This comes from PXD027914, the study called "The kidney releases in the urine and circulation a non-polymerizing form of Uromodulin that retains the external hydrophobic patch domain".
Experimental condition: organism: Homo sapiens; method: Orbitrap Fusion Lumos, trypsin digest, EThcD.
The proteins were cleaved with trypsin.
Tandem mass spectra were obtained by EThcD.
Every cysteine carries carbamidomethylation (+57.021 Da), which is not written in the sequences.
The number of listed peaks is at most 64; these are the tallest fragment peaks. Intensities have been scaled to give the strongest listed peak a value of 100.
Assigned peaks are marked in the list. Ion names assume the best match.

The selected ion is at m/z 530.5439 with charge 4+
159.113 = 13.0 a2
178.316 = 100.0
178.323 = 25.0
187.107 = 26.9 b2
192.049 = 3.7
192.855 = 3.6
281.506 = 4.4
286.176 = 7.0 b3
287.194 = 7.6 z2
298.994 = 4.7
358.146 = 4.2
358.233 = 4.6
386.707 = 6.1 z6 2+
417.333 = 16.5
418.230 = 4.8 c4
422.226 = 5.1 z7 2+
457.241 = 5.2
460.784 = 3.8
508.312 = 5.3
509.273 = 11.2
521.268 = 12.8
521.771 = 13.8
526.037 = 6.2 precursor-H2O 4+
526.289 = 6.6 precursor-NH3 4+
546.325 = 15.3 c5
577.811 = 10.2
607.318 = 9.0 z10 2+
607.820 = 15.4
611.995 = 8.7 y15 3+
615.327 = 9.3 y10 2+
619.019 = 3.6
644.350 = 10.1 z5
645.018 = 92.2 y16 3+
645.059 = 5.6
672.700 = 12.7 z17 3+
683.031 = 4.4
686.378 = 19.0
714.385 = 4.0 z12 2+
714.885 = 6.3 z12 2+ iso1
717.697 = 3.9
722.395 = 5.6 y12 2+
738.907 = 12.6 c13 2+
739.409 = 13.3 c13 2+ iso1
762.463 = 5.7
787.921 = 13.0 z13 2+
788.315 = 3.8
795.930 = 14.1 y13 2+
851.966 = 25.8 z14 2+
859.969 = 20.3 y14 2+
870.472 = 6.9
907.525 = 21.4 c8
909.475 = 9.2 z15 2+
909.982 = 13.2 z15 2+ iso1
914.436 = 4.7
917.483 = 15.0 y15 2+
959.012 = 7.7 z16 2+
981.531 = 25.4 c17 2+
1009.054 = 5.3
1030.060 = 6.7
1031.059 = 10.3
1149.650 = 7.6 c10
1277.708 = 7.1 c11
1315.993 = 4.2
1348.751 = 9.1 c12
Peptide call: SVVDKFLTELQAQLEDKR, 0.90
Molecular formula: C93H155N25O31; Mass error: +6.8 ppm; Bond coverage: 13 of 17; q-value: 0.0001; Observed mass: 2118.146 Da; Order not fixed by the main ion series: L7-T8, E9-L10, L14-D16